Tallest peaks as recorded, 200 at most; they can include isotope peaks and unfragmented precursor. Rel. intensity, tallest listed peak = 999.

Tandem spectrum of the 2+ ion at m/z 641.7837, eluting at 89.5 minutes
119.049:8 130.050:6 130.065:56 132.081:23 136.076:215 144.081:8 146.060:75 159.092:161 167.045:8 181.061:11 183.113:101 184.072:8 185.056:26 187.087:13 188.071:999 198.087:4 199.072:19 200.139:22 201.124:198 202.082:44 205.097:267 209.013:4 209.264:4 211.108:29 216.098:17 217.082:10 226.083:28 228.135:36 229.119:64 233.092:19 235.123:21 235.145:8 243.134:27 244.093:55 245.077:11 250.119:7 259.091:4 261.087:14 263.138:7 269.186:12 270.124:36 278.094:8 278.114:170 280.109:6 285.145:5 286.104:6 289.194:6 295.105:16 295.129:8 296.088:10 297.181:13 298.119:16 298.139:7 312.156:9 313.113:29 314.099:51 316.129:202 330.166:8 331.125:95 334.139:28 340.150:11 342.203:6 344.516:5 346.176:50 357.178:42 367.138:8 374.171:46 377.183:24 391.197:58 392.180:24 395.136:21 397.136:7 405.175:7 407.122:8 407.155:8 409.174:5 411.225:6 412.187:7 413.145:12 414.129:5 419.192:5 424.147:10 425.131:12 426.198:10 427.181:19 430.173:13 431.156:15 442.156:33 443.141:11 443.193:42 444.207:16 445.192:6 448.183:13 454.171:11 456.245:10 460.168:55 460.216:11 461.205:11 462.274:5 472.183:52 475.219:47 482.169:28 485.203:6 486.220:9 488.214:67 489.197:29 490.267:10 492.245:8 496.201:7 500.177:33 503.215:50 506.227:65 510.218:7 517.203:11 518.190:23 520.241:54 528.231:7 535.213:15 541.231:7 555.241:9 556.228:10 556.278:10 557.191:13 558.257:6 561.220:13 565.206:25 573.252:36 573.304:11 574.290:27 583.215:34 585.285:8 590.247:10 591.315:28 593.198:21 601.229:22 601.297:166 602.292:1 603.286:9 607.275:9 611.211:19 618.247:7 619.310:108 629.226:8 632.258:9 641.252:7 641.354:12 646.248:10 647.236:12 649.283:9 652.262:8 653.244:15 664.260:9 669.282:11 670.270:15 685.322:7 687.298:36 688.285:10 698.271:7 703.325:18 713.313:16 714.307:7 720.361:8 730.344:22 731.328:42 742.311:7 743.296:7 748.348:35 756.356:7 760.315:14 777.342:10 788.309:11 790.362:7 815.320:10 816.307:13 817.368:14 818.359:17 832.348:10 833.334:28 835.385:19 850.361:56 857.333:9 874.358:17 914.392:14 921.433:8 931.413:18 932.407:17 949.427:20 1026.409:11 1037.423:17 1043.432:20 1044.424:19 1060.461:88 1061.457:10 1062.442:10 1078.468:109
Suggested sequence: EVYNLESNEW (prob. 0.99)
Modifications: none
Chemical formula: C57H79N13O21
Calculated mass: 1281.5513 Da
Error: +1.2 ppm
Share of listed intensity explained: 51%
Bond coverage: 8 of 9
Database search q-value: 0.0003
Identified fragments:
136.08 imm Y
159.09 imm W
184.07 int(SN-H2O)
187.09 y1-H2O
199.07 int(ES-H2O)
200.14 int(NL-CO)
201.12 a2
202.08 int(SN)
205.10 y1
211.11 b2-H2O
216.10 int(NE-CO)
217.08 int(ES)
226.08 int(NE-H2O)
228.14 int(NL)
229.12 b2
235.15 int(VY-CO)
243.13 int(LE)
244.09 int(NE)
250.12 int(YN-CO)
263.14 int(VY)
278.11 int(YN)
312.16 int(LES-H2O)
313.11 int(ESN-H2O)
316.13 y2-H2O
330.17 int(LES)
331.13 int(ESN)
334.14 y2
357.18 int(NLE)
374.17 b3-H2O
377.18 int(VYN)
391.20 int(YNL)
392.18 b3
430.17 y3-H2O
431.16 y3-NH3
444.21 int(NLES)
448.18 y3
460.17 int(ESNE)
488.21 b4-H2O
489.20 b4-NH3
490.27 int(VYNL)
506.23 b4
517.20 y4-H2O
518.19 y4-NH3
520.24 int(YNLE)
535.21 y4
591.32 a5
601.30 b5-H2O
619.31 b5
646.25 y5-H2O
647.24 y5-NH3
664.26 y5
720.36 a6
730.34 b6-H2O
731.33 b6-NH3
748.35 b6
760.32 y6-NH3
777.34 y6
817.37 b7-H2O
818.36 b7-NH3
835.39 b7
874.36 y7-NH3
921.43 a8
931.41 b8-H2O
949.43 b8
1037.42 y8-NH3
1060.46 b9-H2O
1061.46 b9-H2O 13C
1078.47 b9

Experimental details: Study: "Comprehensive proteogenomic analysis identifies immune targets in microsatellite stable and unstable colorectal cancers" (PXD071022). Material from Homo sapiens was analysed. Sample details: material: primary tumor tissue (large intestine); clinical group: colorectal adenocarcinoma; extract: HLA class I peptides (W6/32 immunoprecipitation). The peptides under study were measured in the absence of a protease digestion step. The spectra were recorded on Orbitrap Ascend.